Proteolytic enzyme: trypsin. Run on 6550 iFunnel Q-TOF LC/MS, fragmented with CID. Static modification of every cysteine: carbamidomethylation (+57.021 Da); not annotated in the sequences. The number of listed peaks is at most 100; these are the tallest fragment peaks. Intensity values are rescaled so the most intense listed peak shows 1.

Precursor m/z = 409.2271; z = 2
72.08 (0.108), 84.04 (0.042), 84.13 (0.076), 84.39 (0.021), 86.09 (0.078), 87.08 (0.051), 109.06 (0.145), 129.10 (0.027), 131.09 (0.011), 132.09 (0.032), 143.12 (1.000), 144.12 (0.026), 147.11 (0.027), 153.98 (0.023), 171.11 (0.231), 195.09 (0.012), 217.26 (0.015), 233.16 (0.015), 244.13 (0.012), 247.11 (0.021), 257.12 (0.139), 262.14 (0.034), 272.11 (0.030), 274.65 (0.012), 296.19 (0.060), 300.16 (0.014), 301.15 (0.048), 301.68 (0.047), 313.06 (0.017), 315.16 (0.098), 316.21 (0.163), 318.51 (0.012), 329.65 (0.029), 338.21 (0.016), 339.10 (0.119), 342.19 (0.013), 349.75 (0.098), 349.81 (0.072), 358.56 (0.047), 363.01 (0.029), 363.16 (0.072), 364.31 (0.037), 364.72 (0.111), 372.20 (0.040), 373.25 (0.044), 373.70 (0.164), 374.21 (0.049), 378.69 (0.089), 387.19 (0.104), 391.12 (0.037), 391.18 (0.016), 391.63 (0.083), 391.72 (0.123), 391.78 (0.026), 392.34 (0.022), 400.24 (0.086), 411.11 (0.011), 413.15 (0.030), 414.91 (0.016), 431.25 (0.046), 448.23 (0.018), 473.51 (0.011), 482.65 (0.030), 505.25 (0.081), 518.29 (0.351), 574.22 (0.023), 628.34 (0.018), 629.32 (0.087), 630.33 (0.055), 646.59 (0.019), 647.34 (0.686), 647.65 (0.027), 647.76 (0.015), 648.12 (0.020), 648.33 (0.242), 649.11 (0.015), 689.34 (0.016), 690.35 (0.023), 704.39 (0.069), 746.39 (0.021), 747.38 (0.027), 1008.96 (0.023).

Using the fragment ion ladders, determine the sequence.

Since the precursor at m/z 409.2271 has charge 2+, its neutral mass is 816.440 Da.

Stepping through the y ions from the C-terminus, beginning from water plus a proton (19.018):
y1 147.11: +128.09 = K
y? 431.25: +284.14 = a gap (could be F + H, or Q + R, in either order)
y? 518.29: +87.04 = S
y? 647.34: +129.05 = E
y? 746.39: +99.05 = V
Taking the last y ion from MH+ leaves 71.06 = A

Beginning at a proton (1.007), read the b ions from the N-terminus:
b2 171.11: +170.10 = a gap (could be A + V, or G + L/I, in either order)
b3 300.16: +129.05 = E
b4 387.19: +87.03 = S

From these steps alone: AVES[284.14]K.

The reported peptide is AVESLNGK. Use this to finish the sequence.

Gap 284.14 -> LNG (284.148)
Peptide mass: 816.434 Da (calculated).

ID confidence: high, 95%
Annotation:
- a2, 143.12
- y6, 647.34
- y5, 518.29
- b2, 171.11
- y7++, 373.70
- V immonium, 72.08
- b4, 387.19
- y6-H2O++, 315.16
- y6-H2O, 629.32
- L/I immonium, 86.09
- y3-NH3, 301.15
- y4, 431.25
- y1, 147.11
- y1-H2O, 129.10
- y7, 746.39
- b3, 300.16